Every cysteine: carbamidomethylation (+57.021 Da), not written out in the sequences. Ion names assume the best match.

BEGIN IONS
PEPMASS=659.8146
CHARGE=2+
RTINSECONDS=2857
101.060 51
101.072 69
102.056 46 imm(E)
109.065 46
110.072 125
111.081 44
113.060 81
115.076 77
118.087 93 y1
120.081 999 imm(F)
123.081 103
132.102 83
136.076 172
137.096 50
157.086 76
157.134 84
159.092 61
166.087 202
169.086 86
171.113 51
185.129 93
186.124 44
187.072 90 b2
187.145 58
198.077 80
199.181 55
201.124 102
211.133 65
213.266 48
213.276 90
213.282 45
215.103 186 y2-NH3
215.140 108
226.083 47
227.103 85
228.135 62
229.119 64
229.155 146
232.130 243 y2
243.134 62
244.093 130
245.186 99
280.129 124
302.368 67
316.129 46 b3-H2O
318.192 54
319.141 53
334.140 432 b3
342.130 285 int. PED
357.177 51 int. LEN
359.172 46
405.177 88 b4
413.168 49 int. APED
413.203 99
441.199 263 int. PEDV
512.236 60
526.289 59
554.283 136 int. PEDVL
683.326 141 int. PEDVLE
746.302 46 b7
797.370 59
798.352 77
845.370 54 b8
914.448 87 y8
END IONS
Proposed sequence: ADFAPEDVLENV, high, 99%
Elemental formula: C58H87N13O22
Calculated monoisotopic mass: 1317.6089 Da
Explained intensity: 48%
Bonds covered: 7 of 11
From protein: Large ribosomal subunit protein uL1 (rplA, Q5ZYQ3)
Observed mass: 1317.615 Da

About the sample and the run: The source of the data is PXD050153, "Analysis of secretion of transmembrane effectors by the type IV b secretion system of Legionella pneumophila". The sample originates from Legionella pneumophila. The protease here was trypsin. MS2 spectra: HCD, acquired on Q Exactive.